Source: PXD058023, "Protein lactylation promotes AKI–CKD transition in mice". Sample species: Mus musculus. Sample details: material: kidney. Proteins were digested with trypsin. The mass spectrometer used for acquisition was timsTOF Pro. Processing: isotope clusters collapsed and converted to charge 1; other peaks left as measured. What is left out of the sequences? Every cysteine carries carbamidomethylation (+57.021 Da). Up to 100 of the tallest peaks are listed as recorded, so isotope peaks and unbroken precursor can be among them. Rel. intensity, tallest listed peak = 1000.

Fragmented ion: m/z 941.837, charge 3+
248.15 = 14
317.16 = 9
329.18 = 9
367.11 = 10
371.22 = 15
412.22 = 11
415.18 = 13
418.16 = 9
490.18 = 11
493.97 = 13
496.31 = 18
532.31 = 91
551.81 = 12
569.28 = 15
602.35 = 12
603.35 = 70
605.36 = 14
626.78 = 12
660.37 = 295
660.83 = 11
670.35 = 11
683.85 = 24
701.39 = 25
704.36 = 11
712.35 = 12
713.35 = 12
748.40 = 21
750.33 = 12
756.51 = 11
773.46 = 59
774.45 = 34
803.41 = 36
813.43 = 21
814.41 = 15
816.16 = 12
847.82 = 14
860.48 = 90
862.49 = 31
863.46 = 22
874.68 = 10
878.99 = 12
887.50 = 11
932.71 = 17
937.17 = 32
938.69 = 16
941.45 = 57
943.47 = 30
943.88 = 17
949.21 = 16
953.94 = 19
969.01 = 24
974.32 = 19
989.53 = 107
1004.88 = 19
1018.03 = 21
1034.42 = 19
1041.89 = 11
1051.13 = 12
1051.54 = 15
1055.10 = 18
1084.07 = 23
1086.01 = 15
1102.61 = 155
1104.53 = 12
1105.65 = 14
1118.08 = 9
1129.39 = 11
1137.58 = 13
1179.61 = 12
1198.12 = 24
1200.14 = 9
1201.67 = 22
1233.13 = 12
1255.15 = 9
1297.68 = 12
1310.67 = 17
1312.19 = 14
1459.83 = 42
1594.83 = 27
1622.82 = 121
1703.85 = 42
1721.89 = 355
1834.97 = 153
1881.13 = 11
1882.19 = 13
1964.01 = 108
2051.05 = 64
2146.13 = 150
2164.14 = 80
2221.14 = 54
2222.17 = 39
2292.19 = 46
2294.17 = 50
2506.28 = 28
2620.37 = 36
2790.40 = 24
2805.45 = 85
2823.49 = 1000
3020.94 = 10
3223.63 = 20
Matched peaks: y5 at 532.31; y6 at 603.35; y7 at 660.37; y8 at 773.46; y9 at 860.48; y10 at 989.53; y11 at 1102.61; y11++ at 551.81; y12 at 1201.67; y13++ at 701.39; y17++ at 887.50; b6 at 748.40; b10 at 1137.58; b10++ at 569.28; b14 at 1622.82; b15 at 1721.89; b16 at 1834.97; b17 at 1964.01; b18 at 2051.05; b19 at 2164.14; b20 at 2221.14; b21 at 2292.19; b24 at 2620.37; b24++ at 1310.67; b5-H2O at 602.35; b14-NH3++ at 803.41; b15-H2O at 1703.85; b19-H2O at 2146.13; a14 at 1594.83; parent at 2823.49; int(IQS) at 329.18; int(SQSD) at 418.16
Likeliest peptide: QHLQIQSSQSDLGK(+72.02)VIESLGATNLGK (prob. 85%)
PTMs: lactylation on K14
Molecular formula: C120H203N35O43
Calculated mass: 2822.4774 Da
Intensity explained: 72%
Neutral mass: 2822.489 Da
Order not fixed by the main ion series: Q1-Q6, S7-Q9, D11-G13, T22-L24, G25-K26